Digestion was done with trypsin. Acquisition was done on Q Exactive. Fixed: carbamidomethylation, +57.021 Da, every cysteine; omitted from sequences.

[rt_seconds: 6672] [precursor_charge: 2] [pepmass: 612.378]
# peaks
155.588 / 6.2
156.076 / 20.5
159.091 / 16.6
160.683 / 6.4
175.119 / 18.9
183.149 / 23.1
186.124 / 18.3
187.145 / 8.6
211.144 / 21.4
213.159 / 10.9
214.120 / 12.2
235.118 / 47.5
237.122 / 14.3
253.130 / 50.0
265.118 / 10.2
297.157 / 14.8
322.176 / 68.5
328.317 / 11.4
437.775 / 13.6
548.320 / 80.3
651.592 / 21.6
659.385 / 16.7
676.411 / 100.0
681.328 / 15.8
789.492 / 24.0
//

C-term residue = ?
The residue is arginine (R).

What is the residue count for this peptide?
Its length is 10 residues.

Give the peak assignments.
175.119 y1 | 548.320 y4 | 676.411 y5 | 789.492 y6 | 322.176 b3 | 659.385 y5-NH3 | 183.149 int. LP-CO | 211.144 int. LP

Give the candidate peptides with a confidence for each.
(pyro)-QLPLIKPYLR
Estimated confidence: very strong
Lower-ranked matches: none found

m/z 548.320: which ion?
The peak at m/z 548.320 comes from y4, that is, the last 4 residues (PYLR), charge 1+.

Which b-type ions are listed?
b3.

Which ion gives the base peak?
The identity of the m/z 676.411 peak is y5: the last 5 residues (KPYLR), charge 1+.